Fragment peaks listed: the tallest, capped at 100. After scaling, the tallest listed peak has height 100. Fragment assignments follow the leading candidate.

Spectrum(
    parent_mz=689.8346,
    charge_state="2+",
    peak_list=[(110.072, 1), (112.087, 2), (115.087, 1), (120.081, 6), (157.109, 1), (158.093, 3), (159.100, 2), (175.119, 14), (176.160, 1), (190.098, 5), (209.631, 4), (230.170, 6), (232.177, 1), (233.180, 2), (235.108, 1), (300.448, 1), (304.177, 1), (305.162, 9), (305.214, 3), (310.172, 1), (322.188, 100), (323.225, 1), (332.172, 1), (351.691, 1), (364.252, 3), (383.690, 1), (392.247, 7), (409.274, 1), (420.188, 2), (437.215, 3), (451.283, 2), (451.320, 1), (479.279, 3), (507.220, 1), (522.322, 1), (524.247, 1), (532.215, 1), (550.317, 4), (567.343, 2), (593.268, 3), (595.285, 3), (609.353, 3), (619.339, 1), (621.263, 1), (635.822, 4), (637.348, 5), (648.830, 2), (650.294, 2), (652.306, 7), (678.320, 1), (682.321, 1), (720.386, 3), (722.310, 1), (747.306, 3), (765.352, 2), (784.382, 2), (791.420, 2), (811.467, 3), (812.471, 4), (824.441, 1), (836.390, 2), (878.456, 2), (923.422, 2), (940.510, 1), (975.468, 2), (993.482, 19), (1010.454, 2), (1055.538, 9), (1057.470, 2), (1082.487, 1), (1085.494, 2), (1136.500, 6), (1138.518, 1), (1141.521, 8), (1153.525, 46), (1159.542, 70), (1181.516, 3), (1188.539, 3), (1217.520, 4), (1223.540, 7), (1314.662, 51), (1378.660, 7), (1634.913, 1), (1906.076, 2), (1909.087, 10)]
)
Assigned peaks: 175.119 -> y1, 322.188 -> y2, 437.215 -> y3, 524.247 -> y4, 595.285 -> y5, 392.247 -> b1, 479.279 -> b2, 550.317 -> b3, 637.348 -> b4, 784.382 -> b5, 157.109 -> y1-H2O, 158.093 -> y1-NH3, 304.177 -> y2-H2O, 305.162 -> y2-NH3, 420.188 -> y3-NH3, 507.220 -> y4-NH3, 678.320 -> y6-CH4SO, 765.352 -> y7-CH4SO, 836.390 -> y8-CH4SO, 923.422 -> y9-CH4SO, 619.339 -> b4-H2O, 720.386 -> b5-CH4SO, 791.420 -> b6-CH4SO, 878.456 -> b7-CH4SO, 993.482 -> b8-CH4SO, 364.252 -> a1, 451.283 -> a2, 522.322 -> a3, 609.353 -> a4, 1378.660 -> precursor, 112.087 -> immonium R-NH3, 120.081 -> immonium F, 305.214 -> tag ion
Putative IDs:
  (+304.21)-SSASM(+15.99)ASDFR (0.99)
PTMs: a TMTpro tag on the N-terminus and oxidation on M5; Formula: C50[13C]7H92N14[15N]2O21S; Mass error: +2.0 ppm; Explained intensity: 42%; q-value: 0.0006; Protein match: Sorbin and SH3 domain-containing protein 2 (SORBS2, O94875); Location: 245-254; Organism: Homo sapiens; Neutral mass: 1377.655 Da; Cleavage: one end was not made by the enzyme

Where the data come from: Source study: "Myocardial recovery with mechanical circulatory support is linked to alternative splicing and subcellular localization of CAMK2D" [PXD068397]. The specimen is from Homo sapiens. Enzyme used for proteolysis: trypsin. Instrument | Q Exactive HF-X. Where isotope peaks gave a fragment's charge, it was converted to its singly charged m/z.